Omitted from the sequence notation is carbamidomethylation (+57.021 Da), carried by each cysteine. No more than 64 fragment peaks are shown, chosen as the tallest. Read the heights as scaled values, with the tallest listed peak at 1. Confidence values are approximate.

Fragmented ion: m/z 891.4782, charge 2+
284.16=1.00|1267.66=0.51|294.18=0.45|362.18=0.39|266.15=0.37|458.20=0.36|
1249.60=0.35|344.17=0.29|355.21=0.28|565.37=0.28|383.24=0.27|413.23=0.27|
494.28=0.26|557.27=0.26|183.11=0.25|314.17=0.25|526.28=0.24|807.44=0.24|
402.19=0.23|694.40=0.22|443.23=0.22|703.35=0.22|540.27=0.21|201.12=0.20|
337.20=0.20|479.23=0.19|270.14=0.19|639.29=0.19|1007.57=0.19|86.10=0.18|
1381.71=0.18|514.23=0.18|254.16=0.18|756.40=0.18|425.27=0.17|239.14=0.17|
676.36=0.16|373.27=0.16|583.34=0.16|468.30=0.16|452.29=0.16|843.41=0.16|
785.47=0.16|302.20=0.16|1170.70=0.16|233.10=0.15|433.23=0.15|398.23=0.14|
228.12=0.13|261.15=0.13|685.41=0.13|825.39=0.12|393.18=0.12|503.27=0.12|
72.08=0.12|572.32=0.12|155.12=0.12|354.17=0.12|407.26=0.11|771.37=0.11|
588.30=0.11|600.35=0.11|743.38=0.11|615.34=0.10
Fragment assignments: 284.16 b3-H2O, 1267.66 y11, 294.18 y2, 565.37 y5, 383.24 b4-H2O, 494.28 y4, 183.11 b2-H2O, 807.44 y7, 694.40 y6, 201.12 b2, 1007.57 y9, 1381.71 y12, 676.36 y6-H2O, 373.27 a4, 302.20 b3, 1170.70 y10, 72.08 immonium V, 407.26 y3
Proposed peptide: ISTVNPYTVLEASIFK
How sure: very strong, 99%
Modified residues: none
Chemical formula: C83H132N18O25
Monoisotopic mass: 1780.9611 Da
Precursor mass error: -10.8 ppm
Share of listed intensity explained: 36%
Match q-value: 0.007
Precursor neutral mass: 1780.942 Da
Order taken from the database: I1-S2, T8-V9, F15-K16

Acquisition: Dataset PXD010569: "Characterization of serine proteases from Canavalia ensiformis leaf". Sample source (organism): Canavalia ensiformis. The sample: run type: fraction series; material: leaf; extract: water extract, benzamidine-sepharose affinity eluate (serine protease enriched); fraction: gel band 7. Enzymatic digestion was performed using trypsin. The instrument was Q-Tof micro. Fragments were measured at unit resolution, so match them within 0.5 m/z.